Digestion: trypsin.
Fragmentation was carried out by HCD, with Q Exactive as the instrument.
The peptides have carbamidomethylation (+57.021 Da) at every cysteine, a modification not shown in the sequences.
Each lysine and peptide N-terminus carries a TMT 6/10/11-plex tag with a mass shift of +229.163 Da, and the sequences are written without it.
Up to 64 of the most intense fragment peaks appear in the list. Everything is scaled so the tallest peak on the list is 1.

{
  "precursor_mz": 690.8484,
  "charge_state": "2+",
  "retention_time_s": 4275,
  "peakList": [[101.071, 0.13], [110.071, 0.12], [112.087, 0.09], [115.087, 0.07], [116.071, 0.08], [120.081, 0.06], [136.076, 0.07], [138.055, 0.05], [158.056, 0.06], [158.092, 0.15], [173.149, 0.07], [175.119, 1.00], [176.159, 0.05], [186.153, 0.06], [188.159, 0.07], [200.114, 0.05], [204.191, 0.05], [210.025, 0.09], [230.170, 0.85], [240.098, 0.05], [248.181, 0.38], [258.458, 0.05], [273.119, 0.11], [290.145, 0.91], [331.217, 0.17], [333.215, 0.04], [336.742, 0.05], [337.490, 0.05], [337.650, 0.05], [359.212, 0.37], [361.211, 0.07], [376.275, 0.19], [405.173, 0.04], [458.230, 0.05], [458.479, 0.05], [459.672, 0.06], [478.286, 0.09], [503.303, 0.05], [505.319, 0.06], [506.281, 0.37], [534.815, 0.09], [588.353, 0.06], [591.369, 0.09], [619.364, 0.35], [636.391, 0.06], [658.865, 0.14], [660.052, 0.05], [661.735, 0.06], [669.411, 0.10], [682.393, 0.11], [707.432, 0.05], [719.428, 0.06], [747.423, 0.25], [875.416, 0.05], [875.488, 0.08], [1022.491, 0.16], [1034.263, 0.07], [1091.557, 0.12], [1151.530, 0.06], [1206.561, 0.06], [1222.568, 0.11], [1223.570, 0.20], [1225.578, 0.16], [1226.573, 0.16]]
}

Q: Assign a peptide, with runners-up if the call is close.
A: EFLQQTDDR 0.99

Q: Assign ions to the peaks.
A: 175.12 [y1]; 290.15 [y2]; 230.17 [cleaved tag]; 359.21 [b1]; 506.28 [b2]; 619.36 [b3]; 747.42 [b4]; 331.22 [a1]; 1022.49 [y8]; 158.09 [y1-NH3]; 101.07 [Q immonium]; 1091.56 [b7]; 273.12 [y2-NH3]; 591.37 [a3]; 478.29 [a2]; 112.09 [R-NH3 immonium]; 875.49 [b5]; 719.43 [a4]; 120.08 [F immonium]; 875.42 [y7]; 405.17 [y3]

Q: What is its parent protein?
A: E3 ubiquitin-protein ligase TRAF7 (Traf7, Q922B6), residues 213 to 221.

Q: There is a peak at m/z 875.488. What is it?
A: The peak at m/z 875.488 is b5: the first 5 residues (EFLQQ), charge 1+.